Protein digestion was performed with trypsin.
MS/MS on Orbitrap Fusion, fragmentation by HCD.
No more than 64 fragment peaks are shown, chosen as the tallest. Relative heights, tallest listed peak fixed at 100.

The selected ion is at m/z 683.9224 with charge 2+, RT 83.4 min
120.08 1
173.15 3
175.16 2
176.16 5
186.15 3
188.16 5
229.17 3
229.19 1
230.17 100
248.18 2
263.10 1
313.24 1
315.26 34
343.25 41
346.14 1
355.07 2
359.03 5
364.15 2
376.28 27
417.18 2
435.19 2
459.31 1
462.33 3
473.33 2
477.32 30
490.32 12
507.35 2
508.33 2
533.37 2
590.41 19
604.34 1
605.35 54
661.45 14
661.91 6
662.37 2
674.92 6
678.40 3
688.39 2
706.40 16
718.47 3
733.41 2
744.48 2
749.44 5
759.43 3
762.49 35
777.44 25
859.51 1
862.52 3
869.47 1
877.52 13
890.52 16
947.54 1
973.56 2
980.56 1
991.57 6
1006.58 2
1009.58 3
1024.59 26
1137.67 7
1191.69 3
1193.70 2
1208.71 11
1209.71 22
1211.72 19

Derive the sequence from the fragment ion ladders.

The precursor ion at m/z 683.9224 carries charge 2+, so its neutral mass is 1365.830 Da.

Reading from the C-terminal end, the y series starts at water plus a proton (19.018):
y1 376.28: +357.26 = K(+229.16)
y2 477.32: +101.04 = T
y3 590.41: +113.09 = L/I
y4 661.45: +71.04 = A
y5 762.49: +101.04 = T
y6 877.52: +115.03 = D
y7 1024.59: +147.07 = F
Beyond the last y ion, up to the whole peptide (MH+): 342.25 = L/I with the terminal +229.16

In the b series, reading runs from the N-terminus and begins at a proton (1.007):
b1 343.25: +342.24 = L/I with the terminal +229.16
b2 490.32: +147.07 = F
b3 605.35: +115.03 = D
b4 706.40: +101.05 = T
b5 777.44: +71.04 = A
b6 890.52: +113.08 = L/I
b7 991.57: +101.05 = T
What is left from the last b ion to MH+ less water: 357.26 = K(+229.16)

Spectrum assigned to (+229.16)-IFDTALTK(+229.16) (calc. 1365.827 Da). Caveat: nothing in these steps tells L from I.

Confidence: 0.99
Assignments: 230.17 is whole tag, 605.35 is b3, 343.25 is b1, 762.49 is y5, 315.26 is a1, 477.32 is y2, 376.28 is y1, 1024.59 is y7, 777.44 is b5, 590.41 is y3, 706.40 is b4, 890.52 is b6, 661.45 is y4, 877.52 is y6, 490.32 is b2, 674.92 is precursor-H2O++, 991.57 is b7, 749.44 is a5, 862.52 is a6, 462.33 is a2, 759.43 is b5-H2O, 678.40 is a4, 973.56 is b7-H2O, 364.15 is int(FDT), 744.48 is y5-H2O, 1006.58 is y7-H2O, 688.39 is b4-H2O, 435.19 is int(FDTA), 346.14 is int(FDT-H2O), 459.31 is y2-H2O, 120.08 is Imm-F, 263.10 is int(FD), 859.51 is y6-H2O